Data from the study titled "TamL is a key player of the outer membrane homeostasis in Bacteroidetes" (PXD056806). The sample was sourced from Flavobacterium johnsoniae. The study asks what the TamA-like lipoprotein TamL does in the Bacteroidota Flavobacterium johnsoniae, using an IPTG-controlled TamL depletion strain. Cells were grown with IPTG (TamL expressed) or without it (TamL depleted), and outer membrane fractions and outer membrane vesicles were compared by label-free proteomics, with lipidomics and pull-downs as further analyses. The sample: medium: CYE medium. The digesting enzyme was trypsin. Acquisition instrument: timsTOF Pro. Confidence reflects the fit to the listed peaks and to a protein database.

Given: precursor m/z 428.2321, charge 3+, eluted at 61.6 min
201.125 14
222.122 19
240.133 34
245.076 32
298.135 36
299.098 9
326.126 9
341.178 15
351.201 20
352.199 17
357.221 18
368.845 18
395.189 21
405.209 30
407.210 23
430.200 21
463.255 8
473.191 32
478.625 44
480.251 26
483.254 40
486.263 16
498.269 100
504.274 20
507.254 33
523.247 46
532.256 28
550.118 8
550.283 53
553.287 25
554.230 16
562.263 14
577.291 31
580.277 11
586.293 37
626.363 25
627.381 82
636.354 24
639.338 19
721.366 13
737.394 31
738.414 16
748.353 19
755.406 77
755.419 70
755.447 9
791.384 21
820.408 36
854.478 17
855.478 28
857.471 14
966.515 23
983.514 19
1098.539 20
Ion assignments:
  351.201 y3
  405.209 EKF internal
  483.254 y8-H2O++
  498.269 y4
  626.363 y5
  737.394 y6-H2O
  755.406 y6
  854.478 y7
  983.514 y8
  1098.539 y9
Potential peptides:
1) IADEVEKFFGK, 90%
Modifications: none | Chemical formula: C60H91N13O18 | Error: +10.9 ppm | Bonds covered: 7 of 10 | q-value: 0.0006 | Protein match: Chaperone protein DnaK (dnaK, A5FGL1) | Taxon: Flavobacterium johnsoniae | Order taken from the database: I1-A2, F9-K11